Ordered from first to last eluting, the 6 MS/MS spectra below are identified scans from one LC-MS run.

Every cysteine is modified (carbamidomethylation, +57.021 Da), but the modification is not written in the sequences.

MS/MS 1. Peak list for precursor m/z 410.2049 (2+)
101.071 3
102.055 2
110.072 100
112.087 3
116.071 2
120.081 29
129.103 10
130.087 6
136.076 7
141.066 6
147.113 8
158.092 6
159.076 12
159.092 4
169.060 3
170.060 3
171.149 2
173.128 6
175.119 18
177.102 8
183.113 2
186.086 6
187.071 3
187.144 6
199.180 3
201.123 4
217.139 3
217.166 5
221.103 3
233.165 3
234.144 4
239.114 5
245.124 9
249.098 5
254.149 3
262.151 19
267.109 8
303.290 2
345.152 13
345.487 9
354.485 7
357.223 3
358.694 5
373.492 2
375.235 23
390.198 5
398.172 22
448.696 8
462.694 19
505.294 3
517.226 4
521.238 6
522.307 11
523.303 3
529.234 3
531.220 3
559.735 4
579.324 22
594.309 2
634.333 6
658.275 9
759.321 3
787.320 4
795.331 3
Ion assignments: {"y1": 147.113, "y3": 390.198, "y4": 521.238, "b2": 186.086, "y1-H2O": 129.103, "y1-NH3": 130.087, "b2-NH3": 169.060, "a2": 158.092, "imm. E": 102.055}
Sequences that fit:
1) ANIMNEK, 0.90
Explained intensity: 10%; Observed mass: 818.395 Da; Order taken from the database: A1-N2, N5-E6

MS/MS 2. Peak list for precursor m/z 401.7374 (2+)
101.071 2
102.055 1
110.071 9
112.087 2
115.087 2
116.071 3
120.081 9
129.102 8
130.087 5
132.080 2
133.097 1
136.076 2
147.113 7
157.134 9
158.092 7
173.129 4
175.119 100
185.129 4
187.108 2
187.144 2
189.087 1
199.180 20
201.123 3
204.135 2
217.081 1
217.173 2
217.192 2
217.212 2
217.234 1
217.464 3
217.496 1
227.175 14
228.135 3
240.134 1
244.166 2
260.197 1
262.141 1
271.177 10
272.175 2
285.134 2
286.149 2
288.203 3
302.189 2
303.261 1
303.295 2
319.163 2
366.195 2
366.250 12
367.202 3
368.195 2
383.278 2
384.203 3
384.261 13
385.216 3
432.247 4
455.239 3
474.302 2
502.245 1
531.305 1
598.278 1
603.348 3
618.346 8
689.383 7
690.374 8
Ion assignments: {"y1": 147.113, "y2": 262.141, "y3": 319.163, "y4": 432.247, "y5": 531.305, "y6": 618.346, "y7": 689.383, "b2": 185.129, "y1-H2O": 129.102, "y1-NH3": 130.087, "a2": 157.134, "a3": 244.166}
Sequences that fit:
1) IASVLGDK, 0.90
Explained intensity: 17%; Observed mass: 801.460 Da; Order taken from the database: none

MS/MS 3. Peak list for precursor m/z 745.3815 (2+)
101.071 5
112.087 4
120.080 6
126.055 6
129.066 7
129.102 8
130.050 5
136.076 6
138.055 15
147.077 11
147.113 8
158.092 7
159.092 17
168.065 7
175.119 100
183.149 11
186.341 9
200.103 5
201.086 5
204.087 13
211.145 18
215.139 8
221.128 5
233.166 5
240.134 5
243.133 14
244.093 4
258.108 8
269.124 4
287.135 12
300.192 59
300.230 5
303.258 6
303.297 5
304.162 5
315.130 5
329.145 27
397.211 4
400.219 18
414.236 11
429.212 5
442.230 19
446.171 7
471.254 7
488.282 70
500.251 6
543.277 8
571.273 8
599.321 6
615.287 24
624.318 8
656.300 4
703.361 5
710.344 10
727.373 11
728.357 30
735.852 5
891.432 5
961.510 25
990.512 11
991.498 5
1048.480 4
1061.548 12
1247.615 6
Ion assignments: {"y1": 147.113, "y7": 891.432, "y8": 990.512, "y9": 1061.548, "y10": 1247.615, "y10++": 624.318, "b2": 243.133, "b3": 429.212, "b4": 500.251, "b5": 599.321, "y1-H2O": 129.102, "a2": 215.139, "imm. W": 159.092}
Sequences that fit:
1) LEWAVDDEEKKK, 0.90
Explained intensity: 14%; Observed mass: 1488.748 Da; Order taken from the database: L1-E2, D6-K11

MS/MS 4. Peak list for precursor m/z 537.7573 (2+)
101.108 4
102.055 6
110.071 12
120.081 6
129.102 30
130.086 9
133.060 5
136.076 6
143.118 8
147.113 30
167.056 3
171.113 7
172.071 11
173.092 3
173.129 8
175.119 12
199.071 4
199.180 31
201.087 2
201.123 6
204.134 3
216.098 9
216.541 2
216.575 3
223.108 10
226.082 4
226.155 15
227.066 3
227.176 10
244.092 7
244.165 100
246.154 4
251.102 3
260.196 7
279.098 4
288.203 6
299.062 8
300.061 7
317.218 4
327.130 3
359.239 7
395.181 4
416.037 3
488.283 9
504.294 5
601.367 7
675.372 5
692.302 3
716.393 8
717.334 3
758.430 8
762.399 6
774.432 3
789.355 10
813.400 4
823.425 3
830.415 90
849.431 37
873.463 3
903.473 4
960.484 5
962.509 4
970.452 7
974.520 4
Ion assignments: {"y1": 175.119, "y2": 246.154, "y3": 359.239, "y4": 488.283, "y5": 601.367, "y6": 716.393, "b2": 244.092, "b2-H2O": 226.082, "b2-NH3": 227.066, "a2": 216.098, "imm. E": 102.055}
Sequences that fit:
1) NEDDLELAR, 0.90
Explained intensity: 12%; Observed mass: 1073.500 Da; Order taken from the database: N1-E2

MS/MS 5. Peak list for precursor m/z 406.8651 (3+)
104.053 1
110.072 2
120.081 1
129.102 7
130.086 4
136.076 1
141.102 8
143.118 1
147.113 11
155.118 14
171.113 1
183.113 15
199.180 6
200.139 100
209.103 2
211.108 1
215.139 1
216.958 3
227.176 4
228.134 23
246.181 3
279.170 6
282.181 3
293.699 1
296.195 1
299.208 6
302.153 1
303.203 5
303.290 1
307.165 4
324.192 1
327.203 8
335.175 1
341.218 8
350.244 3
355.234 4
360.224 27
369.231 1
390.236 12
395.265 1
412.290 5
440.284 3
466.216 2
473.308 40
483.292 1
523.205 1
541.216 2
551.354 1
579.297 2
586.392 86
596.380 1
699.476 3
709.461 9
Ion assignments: {"y1": 147.113, "y3": 335.175, "y4": 466.216, "y5": 579.297, "b2": 209.103, "b5": 541.216, "y1-H2O": 129.102, "y1-NH3": 130.086, "b5-H2O": 523.205, "imm. M": 104.053, "imm. H": 110.072}
Sequences that fit:
1) AHMNSVLMGMK, 0.90
Explained intensity: 8%; Observed mass: 1217.573 Da; Order taken from the database: A1-H2, M3-S5, G9-M10
Probably mixed in: NIILGGVK/2 at m/z 407.26, with b2 228.134, y2 246.181, y3 303.203, b3 341.218, y4 360.224, y5 473.308, y6 586.392, y7 699.476

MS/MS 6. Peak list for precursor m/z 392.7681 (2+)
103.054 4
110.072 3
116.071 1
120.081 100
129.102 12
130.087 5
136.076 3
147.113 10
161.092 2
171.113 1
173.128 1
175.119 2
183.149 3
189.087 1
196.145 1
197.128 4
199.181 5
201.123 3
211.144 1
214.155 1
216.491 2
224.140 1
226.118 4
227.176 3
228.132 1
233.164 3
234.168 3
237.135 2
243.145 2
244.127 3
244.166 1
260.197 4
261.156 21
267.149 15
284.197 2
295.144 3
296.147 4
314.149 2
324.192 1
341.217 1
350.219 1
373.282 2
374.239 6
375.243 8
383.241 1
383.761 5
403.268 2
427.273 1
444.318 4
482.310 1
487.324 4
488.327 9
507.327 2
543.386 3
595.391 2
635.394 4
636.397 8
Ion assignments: {"y1": 147.113, "y2": 260.197, "y3": 373.282, "y4": 444.318, "y5": 543.386, "b3": 341.217, "y1-H2O": 129.102, "y1-NH3": 130.087, "b2-H2O": 224.140, "b3-NH3": 324.192, "b5-H2O": 507.327, "a2": 214.155, "parent-H2O++": 383.761}
Sequences that fit:
1) QLVALLK, 0.90
Explained intensity: 17%; Observed mass: 783.522 Da; Order taken from the database: Q1-L2

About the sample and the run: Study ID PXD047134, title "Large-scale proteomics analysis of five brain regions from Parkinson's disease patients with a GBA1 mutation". Species: Homo sapiens. The sample: material: brain tissue; clinical group: control. Proteins were cut into peptides with trypsin. Instrument and fragmentation method: Q Exactive HF, HCD.